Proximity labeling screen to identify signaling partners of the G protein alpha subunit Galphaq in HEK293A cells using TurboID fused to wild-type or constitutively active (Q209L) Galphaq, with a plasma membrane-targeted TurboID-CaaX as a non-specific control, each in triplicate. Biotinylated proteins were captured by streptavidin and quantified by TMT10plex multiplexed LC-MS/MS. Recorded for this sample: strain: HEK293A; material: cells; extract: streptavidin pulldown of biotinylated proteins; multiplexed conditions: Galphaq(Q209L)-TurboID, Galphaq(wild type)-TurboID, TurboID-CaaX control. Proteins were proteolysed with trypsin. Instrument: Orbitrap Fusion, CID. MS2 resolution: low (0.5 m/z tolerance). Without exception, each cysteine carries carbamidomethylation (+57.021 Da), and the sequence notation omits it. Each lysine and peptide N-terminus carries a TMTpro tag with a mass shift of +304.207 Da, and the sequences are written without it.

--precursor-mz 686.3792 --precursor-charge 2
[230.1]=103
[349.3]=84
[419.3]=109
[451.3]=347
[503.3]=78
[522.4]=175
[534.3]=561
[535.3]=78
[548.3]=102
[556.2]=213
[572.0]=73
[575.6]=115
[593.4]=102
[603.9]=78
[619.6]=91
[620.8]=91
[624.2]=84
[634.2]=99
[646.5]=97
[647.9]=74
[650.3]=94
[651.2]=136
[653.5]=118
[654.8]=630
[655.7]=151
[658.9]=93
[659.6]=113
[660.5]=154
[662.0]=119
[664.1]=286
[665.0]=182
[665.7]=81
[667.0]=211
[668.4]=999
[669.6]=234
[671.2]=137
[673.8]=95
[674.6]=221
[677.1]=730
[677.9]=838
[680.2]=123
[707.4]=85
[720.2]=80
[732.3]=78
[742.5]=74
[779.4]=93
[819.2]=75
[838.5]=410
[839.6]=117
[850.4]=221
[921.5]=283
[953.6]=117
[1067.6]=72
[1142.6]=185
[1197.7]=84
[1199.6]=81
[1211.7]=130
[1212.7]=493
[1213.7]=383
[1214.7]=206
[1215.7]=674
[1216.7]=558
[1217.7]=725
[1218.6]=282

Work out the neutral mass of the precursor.
Neutral mass = 2 × (m/z − 1.00728) = 1370.744 Da.

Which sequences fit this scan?
NDMNAAK [secure, 99%]

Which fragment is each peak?
parent-H2O^2 at 677.1 | b2 at 534.3 | y5 at 838.5 | y1 at 451.3 | b6 at 921.5 | b5 at 850.4 | y2 at 522.4 | y6 at 953.6 | y5 M+1 at 839.6 | b1 at 419.3 | y3 at 593.4 | b4 at 779.4 | y4 at 707.4 | b2 M+1 at 535.3

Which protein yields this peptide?
Leucine-rich repeat-containing protein 1 (LRRC1, Q9BTT6), residues 498 to 504.

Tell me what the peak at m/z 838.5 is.
m/z 838.5 = y5; the last 5 residues (MNAAK), charge 1+.